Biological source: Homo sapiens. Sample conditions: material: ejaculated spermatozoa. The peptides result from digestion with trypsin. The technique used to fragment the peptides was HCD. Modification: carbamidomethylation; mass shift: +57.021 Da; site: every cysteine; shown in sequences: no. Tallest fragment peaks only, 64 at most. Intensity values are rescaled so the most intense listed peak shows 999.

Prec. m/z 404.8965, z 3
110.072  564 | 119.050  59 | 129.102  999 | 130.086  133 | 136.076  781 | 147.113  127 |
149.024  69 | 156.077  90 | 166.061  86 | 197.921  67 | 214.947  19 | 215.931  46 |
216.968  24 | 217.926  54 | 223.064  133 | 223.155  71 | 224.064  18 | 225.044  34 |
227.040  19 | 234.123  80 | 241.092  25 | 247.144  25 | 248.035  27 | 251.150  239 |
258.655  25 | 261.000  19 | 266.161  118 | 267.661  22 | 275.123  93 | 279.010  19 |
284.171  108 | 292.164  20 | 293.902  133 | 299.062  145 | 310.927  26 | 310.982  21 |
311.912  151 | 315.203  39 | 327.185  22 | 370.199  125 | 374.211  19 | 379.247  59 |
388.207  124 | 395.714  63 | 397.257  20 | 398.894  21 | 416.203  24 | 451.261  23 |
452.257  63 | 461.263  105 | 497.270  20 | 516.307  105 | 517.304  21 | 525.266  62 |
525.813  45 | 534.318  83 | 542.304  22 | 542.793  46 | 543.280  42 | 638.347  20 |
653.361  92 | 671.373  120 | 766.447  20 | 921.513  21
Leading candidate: YKLHHHLHK (99%)
PTMs: none
Elemental formula: C57H85N19O11
Monoisotopic mass: 1211.6676 Da
Error: +0.1 ppm
Intensity explained: 59%
Bonds covered: 6 of 8
Peak labels:
110.072	Imm-H
129.102	y(1)-H2O
130.086	y(1)-NH3
136.076	Imm-Y
147.113	y(1)
266.161	y(2)-H2O
267.661	y(4)²⁺
284.171	y(2)
292.164	b(2)
379.247	y(3)-H2O
388.207	int LHH
397.257	y(3)
398.894	precursor-H2O³⁺
461.263	y(7)²⁺
516.307	y(4)-H2O
525.266	b(8)-NH3²⁺
534.318	y(4)
542.304	b(4)
671.373	y(5)
921.513	y(7)